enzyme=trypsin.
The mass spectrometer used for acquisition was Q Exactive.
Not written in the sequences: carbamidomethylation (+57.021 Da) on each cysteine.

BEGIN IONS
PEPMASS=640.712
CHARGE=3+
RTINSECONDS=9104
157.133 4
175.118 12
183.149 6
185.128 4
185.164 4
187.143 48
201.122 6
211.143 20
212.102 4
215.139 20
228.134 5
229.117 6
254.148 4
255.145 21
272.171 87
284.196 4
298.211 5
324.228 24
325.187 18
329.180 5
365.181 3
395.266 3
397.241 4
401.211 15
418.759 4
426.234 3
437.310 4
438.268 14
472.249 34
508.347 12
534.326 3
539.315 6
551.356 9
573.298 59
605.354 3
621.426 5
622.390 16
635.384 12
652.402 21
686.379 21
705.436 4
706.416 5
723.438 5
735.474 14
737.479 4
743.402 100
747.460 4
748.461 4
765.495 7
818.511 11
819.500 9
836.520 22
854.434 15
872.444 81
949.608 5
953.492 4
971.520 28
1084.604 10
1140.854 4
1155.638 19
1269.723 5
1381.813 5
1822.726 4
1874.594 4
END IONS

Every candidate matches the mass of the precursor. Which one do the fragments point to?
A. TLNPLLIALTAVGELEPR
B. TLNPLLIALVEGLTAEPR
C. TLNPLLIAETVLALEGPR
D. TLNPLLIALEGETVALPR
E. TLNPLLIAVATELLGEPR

B

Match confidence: 99%
Peak labels: 157.133 (int. IA-28), 175.118 (y1), 183.149 (int. PL-28), 185.128 (int. IA), 187.143 (a2), 201.122 (int. VE-28), 211.143 (int. PL), 212.102 (int. NP), 215.139 (b2), 228.134 (int. LN), 229.117 (int. VE), 255.145 (y2-17), 272.171 (y2), 284.196 (int. ALV), 298.211 (int. LIA), 324.228 (int. PLL), 325.187 (int. LNP), 329.180 (b3), 401.211 (y3), 426.234 (b4), 437.310 (int. PLLI), 438.268 (int. LNPL), 472.249 (y4), 508.347 (int. PLLIA), 539.315 (b5), 573.298 (y5), 635.384 (b6-17), 652.402 (b6), 686.379 (y6), 743.402 (y7), 748.461 (b7-17), 765.495 (b7), 818.511 (b8-18), 819.500 (b8-17), 836.520 (b8), 854.434 (y8-18), 872.444 (y8), 949.608 (b9), 953.492 (y9-18), 971.520 (y9), 1084.604 (y10), 1155.638 (y11), 1381.813 (y13)